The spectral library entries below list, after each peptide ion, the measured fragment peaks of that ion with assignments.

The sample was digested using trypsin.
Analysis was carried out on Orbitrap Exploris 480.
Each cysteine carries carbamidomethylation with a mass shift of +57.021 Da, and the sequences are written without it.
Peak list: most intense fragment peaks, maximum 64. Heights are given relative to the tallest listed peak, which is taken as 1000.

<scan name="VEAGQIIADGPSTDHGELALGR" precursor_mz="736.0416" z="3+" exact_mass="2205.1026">
<masses>129.066 175.119 186.087 199.181 201.123 227.176 229.118 232.141 257.125 299.171 300.156 325.187 342.215 345.224 357.175 368.157 370.208 374.203 386.167 416.261 444.225 457.241 468.208 483.293 485.235 499.251 529.345 598.320 658.389 700.379 715.409 717.405 718.392 781.310 852.467 894.395 967.494 1068.542 1080.454 1155.575 1193.550 1234.606 1252.628 1273.627 1291.633 1309.649 1389.635 1406.677 1416.693 1424.674 1459.703 1477.703 1495.714 1497.710 1572.768 1590.785 1608.799 1721.872 1831.913 1849.933 1889.951 1906.963 1959.982 1978.000</masses>
<heights>22 74 68 28 155 17 218 37 138 42 52 17 23 31 21 29 61 32 34 44 18 19 19 18 52 29 44 38 22 27 135 30 69 20 230 18 99 92 21 66 19 27 302 18 71 1000 19 44 17 493 19 109 770 20 17 94 708 260 68 19 22 71 26 118</heights>
<ann>"internal AG" "y1" "internal GQ" "internal II-CO" "a2" "internal II" "b2" "y2" "internal AGQ" "internal GQI" "b3" "" "" "y3" "b4" "" "internal AGQI" "" "internal EAGQ" "y4" "" "a5" "b5-NH3" "" "b5" "" "y5" "b6" "y6" "" "y7" "" "" "" "y8" "" "y9" "y10" "" "y11" "" "y12-H2O" "y12" "" "y13-H2O" "y13" "" "y14-H2O" "" "y14" "" "y15-H2O" "y15" "" "" "y16-H2O" "y16" "y17" "y18-H2O" "y18" "y19-NH3" "y19" "y20-H2O" "y20"</ann>
</scan>
Match confidence: 0.99

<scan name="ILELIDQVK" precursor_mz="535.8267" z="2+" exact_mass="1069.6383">
<masses>120.081 129.102 130.086 132.102 136.076 147.113 173.128 186.124 199.180 201.123 215.139 227.176 229.118 242.150 243.134 244.093 244.166 246.181 249.160 278.139 286.139 287.176 295.165 338.207 343.160 356.145 356.217 357.177 357.212 374.240 385.208 399.167 453.234 455.212 470.260 471.241 485.309 486.220 488.270 489.267 513.302 562.260 599.301 602.351 627.346 658.323 675.347 676.347 698.366 714.401 715.436 729.396 745.447 746.415 755.407 757.392 758.391 774.413 775.414 793.422 826.466 844.476 858.527 957.560</masses>
<heights>138 107 30 152 1000 62 33 88 660 31 89 289 28 80 131 57 32 43 56 28 39 125 274 36 32 37 122 71 65 100 48 75 34 48 42 31 32 31 32 289 84 82 36 312 33 32 74 126 32 98 397 30 28 57 39 33 60 72 141 57 225 936 66 397</heights>
<ann>"" "y1-H2O" "y1-NH3" "" "" "y1" "" "" "a2" "internal ID-CO" "internal LE-CO" "b2" "internal ID" "" "internal LE" "internal DQ" "" "y2" "" "" "" "" "" "b3-H2O" "internal DQV" "" "b3" "internal IDQ" "y3-NH3" "y3" "" "" "" "" "internal LIDQ" "" "" "" "" "y4" "" "" "" "y5" "" "" "" "" "" "" "y6" "" "" "" "" "" "" "" "" "" "y7-H2O" "y7" "" "y8"</ann>
</scan>
Match confidence: 0.99

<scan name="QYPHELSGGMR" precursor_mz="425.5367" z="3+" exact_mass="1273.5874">
<masses>110.071 120.081 129.102 130.086 136.076 147.113 158.092 166.061 171.113 175.119 191.118 197.129 207.124 215.139 233.165 235.119 246.124 247.108 264.135 267.117 274.119 284.143 289.162 363.181 364.161 380.200 397.227 403.176 404.225 420.202 436.230 449.250 475.226 480.236 481.216 505.255 507.234 509.219 517.312 542.330 548.289 557.294 565.273 590.252 606.328 608.315 609.281 610.259 620.318 631.323 633.314 637.274 638.256 680.299 731.349 732.314 737.321 749.360 751.356 833.488 850.394 886.421 896.401 983.471</masses>
<heights>242 216 277 56 206 102 53 50 60 250 58 67 65 64 84 196 56 299 60 115 73 160 54 67 85 172 427 53 86 295 147 44 47 194 42 60 493 83 66 50 48 57 170 185 62 51 49 50 329 48 113 165 181 228 54 43 1000 365 55 48 66 393 58 118</heights>
<ann>"immonium H" "" "" "" "immonium Y" "" "y1-NH3" "" "" "y1" "" "" "" "" "" "" "" "" "a2" "" "b2-H2O" "" "" "y3" "internal PHE" "" "" "y4-NH3" "" "y4" "" "" "" "" "" "" "y5" "b4-NH3" "" "" "" "" "" "" "" "" "" "" "y6" "" "" "b5-H2O" "b5-NH3" "" "y7-H2O" "" "" "y7" "" "" "" "y8" "" "y9"</ann>
</scan>
Match confidence: 0.99

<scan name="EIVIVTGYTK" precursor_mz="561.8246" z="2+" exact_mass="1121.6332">
<masses>110.071 120.081 129.102 130.086 136.076 147.113 175.119 183.149 185.165 197.129 200.139 213.160 215.139 217.137 225.124 226.155 233.165 243.134 244.166 247.108 248.161 265.119 272.173 290.131 293.113 317.175 324.192 342.202 361.183 389.146 468.246 474.267 539.239 569.293 591.310 605.308 636.306 648.331 663.346 668.361 681.357 683.384 709.344 718.392 747.368 764.365 765.357 773.347 780.415 781.446 795.399 797.425 807.424 810.392 832.435 843.406 861.424 880.375 880.503 881.520 911.437 977.486 993.502 1123.685</masses>
<heights>174 1000 530 129 464 251 284 84 509 190 84 251 773 120 94 111 315 285 835 93 156 229 204 84 99 106 111 109 121 134 194 153 85 610 117 289 139 390 93 785 103 136 122 127 120 111 87 102 88 614 431 414 215 95 241 83 286 108 320 136 792 444 174 116</heights>
<ann>"" "" "y1-H2O" "y1-NH3" "immonium Y" "y1" "" "" "" "" "" "" "a2" "" "b2-H2O" "" "" "b2" "" "" "y2" "" "" "" "" "" "b3-H2O" "b3" "" "" "y4" "" "" "y5" "" "" "" "" "" "y6" "" "" "" "" "" "" "" "" "" "y7" "" "" "" "" "" "" "" "" "" "" "" "" "" ""</ann>
</scan>
Match confidence: 0.99

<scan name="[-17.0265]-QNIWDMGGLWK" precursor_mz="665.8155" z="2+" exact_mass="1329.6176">
<masses>120.081 129.102 130.086 132.081 136.076 141.102 143.118 147.113 159.092 170.060 171.113 175.119 187.087 201.124 215.140 226.083 228.135 244.093 246.091 259.122 285.087 288.171 294.145 298.156 300.171 302.114 311.172 316.166 331.180 333.192 334.174 339.167 359.174 361.118 415.198 446.206 446.276 474.202 480.223 492.243 497.250 503.298 508.220 525.245 529.228 545.252 560.319 587.319 605.328 615.261 623.242 628.294 632.289 640.271 643.258 660.281 674.382 691.359 789.371 806.386 807.302 876.444 975.446 992.464</masses>
<heights>100 77 64 49 74 42 48 119 811 31 53 39 41 33 30 114 45 46 28 79 65 28 136 27 47 64 326 47 35 397 27 129 38 69 45 63 56 70 135 27 51 107 47 245 66 37 444 54 54 35 37 52 63 81 28 114 27 566 39 1000 39 61 129 713</heights>
<ann>"" "y1-H2O" "y1-NH3" "" "" "" "internal GL-CO" "y1" "immonium W" "" "internal GL" "" "" "" "" "b2" "internal NI" "" "internal MGG" "" "" "" "" "" "internal IW" "internal WD" "a3" "y2-NH3" "" "y2" "" "b3" "internal MGGL" "internal DMGG" "internal IWD" "" "y3" "" "" "" "a4" "y4" "b4-NH3" "b4" "" "" "y5" "" "" "" "b5-NH3" "" "" "b5" "" "" "" "y6" "" "y7" "" "" "y8-NH3" "y8"</ann>
</scan>
Match confidence: 0.99

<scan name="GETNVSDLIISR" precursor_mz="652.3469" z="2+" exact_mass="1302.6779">
<masses>129.102 136.076 141.066 159.076 175.119 186.124 187.071 198.087 216.098 239.153 241.119 245.125 262.152 270.109 270.145 288.119 315.167 316.150 339.130 357.140 358.208 367.125 375.235 384.152 385.133 402.162 427.229 429.235 438.198 455.225 456.208 466.193 473.235 484.203 488.319 501.230 601.403 711.305 716.430 785.452 803.461 813.448 884.523 902.530 912.518 999.549 1016.573 1100.598 1117.620 1286.664</masses>
<heights>13 18 32 65 41 23 111 16 108 13 11 11 62 29 13 27 27 16 19 16 19 15 95 33 28 20 17 24 21 17 44 25 19 38 97 46 223 13 188 39 1000 16 18 291 23 39 192 51 112 12</heights>
<ann>"" "" "" "a2" "y1" "" "b2" "internal TN-H2O" "internal TN" "" "" "y2-NH3" "y2" "b3-H2O" "" "b3" "internal TNV" "internal SDL" "" "" "y3-NH3" "" "y3" "b4-H2O" "b4-NH3" "b4" "" "internal SDLI" "" "" "" "" "a5" "b5-NH3" "y4" "b5" "y5" "" "y6" "y7-H2O" "y7" "" "y8-H2O" "y8" "" "y9-NH3" "y9" "y10-NH3" "y10" ""</ann>
</scan>
Match confidence: 0.99